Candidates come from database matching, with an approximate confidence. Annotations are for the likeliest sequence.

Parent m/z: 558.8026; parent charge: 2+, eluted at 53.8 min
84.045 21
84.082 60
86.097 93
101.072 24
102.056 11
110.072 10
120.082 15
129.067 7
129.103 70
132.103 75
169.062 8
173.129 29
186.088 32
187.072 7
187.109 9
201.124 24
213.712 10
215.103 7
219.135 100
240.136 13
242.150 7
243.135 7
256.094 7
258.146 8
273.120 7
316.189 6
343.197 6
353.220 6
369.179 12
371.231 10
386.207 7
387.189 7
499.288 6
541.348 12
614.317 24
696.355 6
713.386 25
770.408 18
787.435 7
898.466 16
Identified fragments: 132.103 -> y1, 219.135 -> y2, 258.146 -> b2, 371.231 -> b3, 499.288 -> b4, 614.317 -> b5, 713.386 -> b6, 770.408 -> b7, 898.466 -> b8, 201.124 -> y2-18, 386.207 -> y4-18, 387.189 -> y4-17, 240.136 -> b2-18, 353.220 -> b3-18, 696.355 -> b6-17, 186.088 -> internal GQ, 187.109 -> internal DV-28, 215.103 -> internal DV, 242.150 -> internal LQ, 243.135 -> internal EL, 273.120 -> internal GQS, 84.045 -> imm(E-18), 84.082 -> imm(K-17), 86.097 -> imm(L/I), 101.072 -> imm(Q), 102.056 -> imm(E)
Sequences that fit:
1. KELQDVGQSL [high]
PTMs: none | Molecular formula: C47H81N13O18 | Calculated monoisotopic mass: 1115.5823 Da | Explained intensity: 75% | Bonds covered: 8 of 9 | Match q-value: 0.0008 | Order taken from the database: K1-E2

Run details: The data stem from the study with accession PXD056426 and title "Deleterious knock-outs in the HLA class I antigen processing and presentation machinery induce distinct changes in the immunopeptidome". In terms of species, the sample is from Homo sapiens. Experimental condition: strain: HAP1; material: cultured cells; extract: HLA class I immunopeptides (W6/32 immunoprecipitation). These peptides were analyzed without prior protease digestion. Run on Q Exactive HF, fragmented with HCD.